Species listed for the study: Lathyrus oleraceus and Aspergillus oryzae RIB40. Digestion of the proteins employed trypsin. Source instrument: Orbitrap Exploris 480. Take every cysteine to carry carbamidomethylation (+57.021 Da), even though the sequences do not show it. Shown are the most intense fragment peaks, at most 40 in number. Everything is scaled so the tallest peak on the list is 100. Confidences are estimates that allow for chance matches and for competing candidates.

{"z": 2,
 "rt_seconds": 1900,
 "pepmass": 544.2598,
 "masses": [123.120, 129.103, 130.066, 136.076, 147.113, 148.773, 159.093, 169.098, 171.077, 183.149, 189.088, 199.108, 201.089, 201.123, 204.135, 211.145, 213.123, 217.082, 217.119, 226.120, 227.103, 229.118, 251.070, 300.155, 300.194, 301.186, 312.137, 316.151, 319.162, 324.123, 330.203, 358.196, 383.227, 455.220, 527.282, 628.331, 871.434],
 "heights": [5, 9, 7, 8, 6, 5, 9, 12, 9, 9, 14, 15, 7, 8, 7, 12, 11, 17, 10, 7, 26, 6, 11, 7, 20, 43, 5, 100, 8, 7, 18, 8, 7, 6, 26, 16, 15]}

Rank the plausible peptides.
  TDGWTPEPGK, 0.90

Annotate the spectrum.
129.103  y1-H2O
147.113  y1
159.093  imm W
189.088  a2
204.135  y2
217.082  b2
301.186  y3
527.282  y5
628.331  y6
871.434  y8

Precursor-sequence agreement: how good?
We calculate m/z 544.2564, so the error is +6.3 ppm.

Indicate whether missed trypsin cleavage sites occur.
It has none.

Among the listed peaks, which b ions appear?
b2.